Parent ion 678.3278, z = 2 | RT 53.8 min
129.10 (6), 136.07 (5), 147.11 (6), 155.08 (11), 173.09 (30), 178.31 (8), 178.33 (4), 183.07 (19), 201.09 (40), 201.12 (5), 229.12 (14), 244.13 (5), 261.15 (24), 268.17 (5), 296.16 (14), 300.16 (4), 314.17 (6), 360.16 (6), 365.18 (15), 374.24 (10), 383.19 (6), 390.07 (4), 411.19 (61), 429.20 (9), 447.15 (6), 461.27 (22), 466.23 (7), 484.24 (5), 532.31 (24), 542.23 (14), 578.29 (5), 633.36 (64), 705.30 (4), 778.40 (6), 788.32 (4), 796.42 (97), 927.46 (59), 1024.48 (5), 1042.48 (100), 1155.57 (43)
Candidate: EALDMYTASLNK, probability 99%
Mods: none | Calculated monoisotopic mass: 1354.6439 Da | Precursor mass error: -2.1 ppm | Intensity explained: 89% | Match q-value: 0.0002 | Neutral mass: 1354.641 Da | Order taken from the database: E1-A2
Labelled peaks: 129.10 is y_1-H2O, 136.07 is immonium Y, 147.11 is y_1, 173.09 is a_2, 183.07 is b_2-H2O, 201.09 is b_2, 201.12 is internal SL, 229.12 is internal LD, 244.13 is y_2-NH3, 261.15 is y_2, 296.16 is b_3-H2O, 300.16 is internal ALD, 314.17 is b_3, 360.16 is internal LDM, 374.24 is y_3, 411.19 is b_4-H2O, 429.20 is b_4, 461.27 is y_4, 532.31 is y_5, 542.23 is b_5-H2O, 578.29 is y_10++, 633.36 is y_6, 796.42 is y_7, 927.46 is y_8, 1024.48 is y_9-H2O, 1042.48 is y_9, 1155.57 is y_10

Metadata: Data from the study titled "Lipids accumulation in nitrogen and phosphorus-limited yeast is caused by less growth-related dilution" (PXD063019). The study's record names Yarrowia lipolytica and Rhodotorula toruloides. Sample conditions: strain: IFO0880; material: cells; method: label-free data-dependent acquisition, Orbitrap Fusion Lumos. The digest was prepared with trypsin. Precursor fragmentation: HCD.